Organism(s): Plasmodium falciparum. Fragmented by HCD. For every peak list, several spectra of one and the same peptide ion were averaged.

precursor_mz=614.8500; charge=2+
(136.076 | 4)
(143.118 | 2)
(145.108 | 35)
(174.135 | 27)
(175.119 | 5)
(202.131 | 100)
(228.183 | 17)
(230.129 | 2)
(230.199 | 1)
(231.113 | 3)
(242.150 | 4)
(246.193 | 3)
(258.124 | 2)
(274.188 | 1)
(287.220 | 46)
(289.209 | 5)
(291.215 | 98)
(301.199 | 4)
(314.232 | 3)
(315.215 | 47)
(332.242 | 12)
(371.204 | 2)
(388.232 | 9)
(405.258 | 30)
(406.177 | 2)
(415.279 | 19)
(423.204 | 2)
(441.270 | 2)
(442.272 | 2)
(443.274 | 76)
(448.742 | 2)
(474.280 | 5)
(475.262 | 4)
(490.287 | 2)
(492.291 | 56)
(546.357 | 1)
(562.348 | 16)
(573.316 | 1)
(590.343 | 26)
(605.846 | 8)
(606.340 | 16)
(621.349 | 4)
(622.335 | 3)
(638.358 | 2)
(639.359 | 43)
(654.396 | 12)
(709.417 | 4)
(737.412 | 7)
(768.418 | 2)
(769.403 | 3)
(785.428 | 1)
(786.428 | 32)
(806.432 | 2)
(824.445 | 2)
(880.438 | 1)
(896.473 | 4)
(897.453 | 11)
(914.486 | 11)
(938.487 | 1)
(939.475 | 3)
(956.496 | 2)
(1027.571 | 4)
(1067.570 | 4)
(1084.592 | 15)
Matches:
1. (+144.10)-GIQFFSNK(+144.10)	almost certain
Theoretical neutral mass: 1227.6855 Da
Cleavages seen: 7 of 7
Protein's organism: Plasmodium falciparum
Fragment annotation: 145.108 = whole tag | 174.135 = a1+ | 202.131 = b1+ | 242.150 = internal IQ | 274.188 = y1-NH3+ | 287.220 = a2+ | 291.215 = y1+ | 315.215 = b2+ | 388.232 = y2-NH3+ | 405.258 = y2+ | 415.279 = a3+ | 423.204 = internal QFF | 443.274 = b3+ | 448.742 = y6-H2O++ | 474.280 = y3-H2O+ | 475.262 = y3-NH3+ | 492.291 = y3+ | 562.348 = a4+ | 573.316 = b4-NH3+ | 590.343 = b4+ | 605.846 = precursor-H2O++ | 606.340 = precursor-NH3++ | 621.349 = y4-H2O+ | 622.335 = y4-NH3+ | 639.359 = y4+ | 709.417 = a5+ | 737.412 = b5+ | 768.418 = y5-H2O+ | 769.403 = y5-NH3+ | 786.428 = y5+ | 806.432 = b6-H2O+ | 824.445 = b6+ | 896.473 = y6-H2O+ | 897.453 = y6-NH3+ | 914.486 = y6+ | 938.487 = b7+ | 1027.571 = y7+